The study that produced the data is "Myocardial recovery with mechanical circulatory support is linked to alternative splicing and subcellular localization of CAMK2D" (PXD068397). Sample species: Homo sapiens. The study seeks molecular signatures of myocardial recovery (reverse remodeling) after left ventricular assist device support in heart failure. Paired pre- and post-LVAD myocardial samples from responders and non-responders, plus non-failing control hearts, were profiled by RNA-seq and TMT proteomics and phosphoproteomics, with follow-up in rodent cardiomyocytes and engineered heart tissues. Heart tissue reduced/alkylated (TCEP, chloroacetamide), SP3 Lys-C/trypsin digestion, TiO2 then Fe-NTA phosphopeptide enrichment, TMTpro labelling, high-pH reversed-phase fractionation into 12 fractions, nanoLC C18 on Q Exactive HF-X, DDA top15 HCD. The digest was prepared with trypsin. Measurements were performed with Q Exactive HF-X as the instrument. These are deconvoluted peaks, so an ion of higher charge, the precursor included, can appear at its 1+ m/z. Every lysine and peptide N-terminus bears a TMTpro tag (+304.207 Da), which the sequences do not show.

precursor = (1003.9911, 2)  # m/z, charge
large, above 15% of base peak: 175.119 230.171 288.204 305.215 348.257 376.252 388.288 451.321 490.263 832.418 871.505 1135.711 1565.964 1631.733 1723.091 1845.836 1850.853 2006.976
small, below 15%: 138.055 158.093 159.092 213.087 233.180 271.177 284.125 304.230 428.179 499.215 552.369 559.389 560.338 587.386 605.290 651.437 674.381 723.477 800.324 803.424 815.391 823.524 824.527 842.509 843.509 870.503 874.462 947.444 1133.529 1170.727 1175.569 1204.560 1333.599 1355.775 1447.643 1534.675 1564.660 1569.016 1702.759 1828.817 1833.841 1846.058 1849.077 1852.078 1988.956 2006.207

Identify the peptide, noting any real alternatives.
APSNEAWDNLDSDIR
Estimated confidence: very strong

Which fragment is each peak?
288.204 y2, 376.252 b1, 832.418 y7, 1631.733 y14, 490.263 y4, 305.215 tag ion, 2006.976 precursor, 348.257 a1, 175.119 y1, 1204.560 y10, 803.424 b5, 271.177 y2-NH3, 874.462 b6, 1133.529 y9, 815.391 y7-NH3, 1175.569 b8, 499.215 int PSNEA, 674.381 b4, 947.444 y8, 428.179 int PSNE, 605.290 y5, 1702.759 b13-NH3, 158.093 y1-NH3, 560.338 b3, 1447.643 y12, 1534.675 y13, 1333.599 y11, 159.092 imm W

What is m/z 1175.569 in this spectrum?
The peak at m/z 1175.569 is the ion b8, which here means the first 8 residues (APSNEAWD), charge 1+.

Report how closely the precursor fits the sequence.
The mass error is +0.5 ppm, as the calculated m/z is 1003.9906.

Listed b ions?
b1, b3, b4, b5, b6 and b8.

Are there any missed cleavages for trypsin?
The peptide contains none.